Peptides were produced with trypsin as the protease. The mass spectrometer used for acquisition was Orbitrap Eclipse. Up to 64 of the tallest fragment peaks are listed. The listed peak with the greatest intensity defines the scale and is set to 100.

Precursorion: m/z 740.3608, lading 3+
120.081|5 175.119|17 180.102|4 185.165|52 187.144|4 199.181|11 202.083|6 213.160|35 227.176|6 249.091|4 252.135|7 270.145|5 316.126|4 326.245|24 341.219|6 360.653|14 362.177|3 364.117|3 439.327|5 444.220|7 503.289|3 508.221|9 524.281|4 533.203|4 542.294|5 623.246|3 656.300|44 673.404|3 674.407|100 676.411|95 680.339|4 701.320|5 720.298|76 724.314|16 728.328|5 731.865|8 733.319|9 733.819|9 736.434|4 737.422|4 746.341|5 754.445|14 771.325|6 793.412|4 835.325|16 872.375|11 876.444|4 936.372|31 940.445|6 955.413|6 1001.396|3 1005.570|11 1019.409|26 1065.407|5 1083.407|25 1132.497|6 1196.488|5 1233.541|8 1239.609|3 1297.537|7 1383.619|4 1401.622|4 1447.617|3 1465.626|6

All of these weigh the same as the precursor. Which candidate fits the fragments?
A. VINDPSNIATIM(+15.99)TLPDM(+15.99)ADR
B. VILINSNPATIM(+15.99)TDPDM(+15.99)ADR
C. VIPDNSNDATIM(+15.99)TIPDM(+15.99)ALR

Answer: B (VILINSNPATIM(+15.99)TDPDM(+15.99)ADR). Count the b and y ions that match: 6 for A, 16 for B and 2 for C.

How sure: 99%
Fragment assignments: 175.119 = y1; 185.165 = a2; 199.181 = IL-CO internal; 202.083 = NS internal; 213.160 = b2; 227.176 = IL internal; 249.091 = M(+15.99)T internal; 252.135 = PAT-H2O internal; 270.145 = PAT internal; 316.126 = NSN internal; 326.245 = b3; 341.219 = LIN internal; 360.653 = y6²⁺; 362.177 = TIM(+15.99) internal; 364.117 = M(+15.99)TD internal; 439.327 = b4; 444.220 = y4-CH4SO; 508.221 = y4; 533.203 = y9-H2O²⁺; 623.246 = y5; 656.300 = y6-CH4SO; 701.320 = y13-CH4SO²⁺; 720.298 = y6; 724.314 = y13-H2O²⁺; 733.319 = y13²⁺; 733.819 = y13²⁺ iso1; 736.434 = b7-H2O; 737.422 = b7-NH3; 754.445 = b7; 771.325 = y7-CH4SO; 835.325 = y7; 872.375 = y8-CH4SO; 936.372 = y8; 1005.570 = b10-H2O; 1019.409 = y9-CH4SO; 1083.407 = y9; 1132.497 = y10-CH4SO; 1196.488 = y10; 1233.541 = y11-CH4SO; 1297.537 = y11; 1401.622 = y13-CH4SO; 1447.617 = y13-H2O; 1465.626 = y13